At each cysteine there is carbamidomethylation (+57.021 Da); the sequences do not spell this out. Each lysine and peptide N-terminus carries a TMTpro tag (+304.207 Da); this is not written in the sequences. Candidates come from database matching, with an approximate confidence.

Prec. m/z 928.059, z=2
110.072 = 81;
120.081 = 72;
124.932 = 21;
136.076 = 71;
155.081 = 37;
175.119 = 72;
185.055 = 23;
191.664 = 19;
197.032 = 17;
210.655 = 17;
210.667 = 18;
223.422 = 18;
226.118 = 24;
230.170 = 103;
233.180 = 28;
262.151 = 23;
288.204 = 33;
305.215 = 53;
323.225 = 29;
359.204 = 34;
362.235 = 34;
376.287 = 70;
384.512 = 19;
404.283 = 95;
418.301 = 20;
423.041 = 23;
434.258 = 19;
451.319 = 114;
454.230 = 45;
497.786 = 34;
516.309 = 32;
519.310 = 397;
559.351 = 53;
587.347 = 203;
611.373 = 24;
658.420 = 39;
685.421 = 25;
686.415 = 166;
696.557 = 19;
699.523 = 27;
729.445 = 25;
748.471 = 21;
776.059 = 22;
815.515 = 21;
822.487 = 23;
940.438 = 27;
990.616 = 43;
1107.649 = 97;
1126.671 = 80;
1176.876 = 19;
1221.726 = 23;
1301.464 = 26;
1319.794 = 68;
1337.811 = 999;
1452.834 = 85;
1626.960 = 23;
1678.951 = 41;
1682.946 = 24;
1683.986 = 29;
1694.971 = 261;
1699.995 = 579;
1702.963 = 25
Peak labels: imm H 110.072, imm F 120.081, y1 175.119, y2 262.151, whole tag 305.215, a1 376.287, b1 404.283, b6++ 497.786, b2 519.310, y10-H2O++ 611.373, b4 729.445, y6 748.471, b7 1107.649, y9 1126.671, y11-NH3 1319.794
Proposed sequence: VDPLHQLILLFSR (prob. 0.99)
PTMs: only the fixed ones; Molecular formula: C81[13C]7H144N20[15N]2O21; Monoisotopic mass: 1854.1052 Da; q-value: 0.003; Source protein: Ryanodine receptor 2 (RYR2, A0A9F5IKN2); Location: 3577-3589; Protein's organism: Python bivittatus; Neutral mass: 1854.103 Da; Stretches of unproven order: P3-L4, H5-Q6, I8-F11

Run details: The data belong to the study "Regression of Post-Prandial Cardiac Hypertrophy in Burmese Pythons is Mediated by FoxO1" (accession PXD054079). Sample from Python bivittatus. The study asks how post-prandial cardiac hypertrophy in Burmese pythons regresses during fasting after a meal. Python ventricular tissue from several feeding timepoints (2 pythons per timepoint, 2 preparations per ventricle) was profiled by TMT-based proteomics alongside transcriptomics, and FoxO1 function was tested in cultured cardiomyocytes treated with post-fed python plasma. Experimental condition: material: heart ventricle tissue; mixed: pooled feeding timepoints (TMT multiplex). Protease for the digest: trypsin. Spectra were acquired on Q Exactive HF-X. Fragment peaks have been charge-reduced to 1+ wherever their charge could be determined.